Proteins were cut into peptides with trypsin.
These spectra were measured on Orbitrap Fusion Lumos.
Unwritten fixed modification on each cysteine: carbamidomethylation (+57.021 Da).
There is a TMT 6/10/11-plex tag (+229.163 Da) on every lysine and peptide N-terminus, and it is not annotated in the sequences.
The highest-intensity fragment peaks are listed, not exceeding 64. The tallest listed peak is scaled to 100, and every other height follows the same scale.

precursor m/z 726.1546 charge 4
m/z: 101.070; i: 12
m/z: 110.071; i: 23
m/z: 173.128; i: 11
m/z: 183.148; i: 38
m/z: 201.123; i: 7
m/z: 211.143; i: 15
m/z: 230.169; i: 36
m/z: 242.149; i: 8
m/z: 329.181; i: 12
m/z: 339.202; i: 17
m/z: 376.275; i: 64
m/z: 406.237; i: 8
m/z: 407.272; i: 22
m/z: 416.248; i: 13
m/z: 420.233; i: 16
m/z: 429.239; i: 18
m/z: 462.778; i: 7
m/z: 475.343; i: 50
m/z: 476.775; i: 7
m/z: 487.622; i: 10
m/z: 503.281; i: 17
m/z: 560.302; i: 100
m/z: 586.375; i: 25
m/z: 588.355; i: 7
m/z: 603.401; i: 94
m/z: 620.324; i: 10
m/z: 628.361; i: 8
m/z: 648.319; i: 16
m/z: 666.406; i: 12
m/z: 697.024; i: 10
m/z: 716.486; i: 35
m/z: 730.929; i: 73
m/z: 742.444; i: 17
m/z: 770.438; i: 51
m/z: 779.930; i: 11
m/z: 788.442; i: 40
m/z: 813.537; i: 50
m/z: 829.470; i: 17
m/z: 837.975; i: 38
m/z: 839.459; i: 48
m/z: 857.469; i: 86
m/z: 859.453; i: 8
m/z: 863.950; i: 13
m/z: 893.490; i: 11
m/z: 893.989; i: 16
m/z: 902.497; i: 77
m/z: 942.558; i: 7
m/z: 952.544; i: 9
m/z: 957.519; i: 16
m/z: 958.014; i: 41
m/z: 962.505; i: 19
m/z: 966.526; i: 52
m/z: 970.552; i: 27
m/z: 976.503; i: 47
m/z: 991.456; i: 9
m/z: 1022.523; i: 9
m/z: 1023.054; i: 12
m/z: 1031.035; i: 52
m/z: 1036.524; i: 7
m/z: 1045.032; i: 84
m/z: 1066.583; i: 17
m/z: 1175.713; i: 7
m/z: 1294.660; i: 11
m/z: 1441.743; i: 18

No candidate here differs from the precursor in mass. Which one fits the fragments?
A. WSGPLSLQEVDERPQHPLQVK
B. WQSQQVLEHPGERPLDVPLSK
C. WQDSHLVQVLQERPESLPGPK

Option: A; peptide: WSGPLSLQEVDERPQHPLQVK. Looking at matched b and y ions, we get 27 for A, 3 for B and 3 for C.

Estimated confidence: very strong, 99%
Annotation:
376.275  y1
475.343  y2
603.401  y3
716.486  y4
813.537  y5
407.272  y5++
1175.713  y8
588.355  y8++
666.406  y9++
730.929  y10++
487.622  y10+++
788.442  y11++
837.975  y12++
902.497  y13++
966.526  y14++
1066.583  y16++
416.248  b1
503.281  b2
560.302  b3
770.438  b5
857.469  b6
970.552  b7
1441.743  b11
863.950  b13++
976.503  b15++
1045.032  b16++
697.024  b16+++
586.375  y3-NH3
779.930  y11-NH3++
893.490  y13-H2O++
893.989  y13-NH3++
957.519  y14-H2O++
958.014  y14-NH3++
839.459  b6-H2O
952.544  b7-H2O
1036.524  b16-NH3++
742.444  a5
829.470  a6
942.558  a7
173.128  int(LS-CO)
183.148  int(PL-CO)
201.123  int(LS)
211.143  int(PL)
242.149  int(LQ)
329.181  int(SLQ)
339.202  int(PLQ)
101.070  immonium Q
110.071  immonium H
230.169  whole tag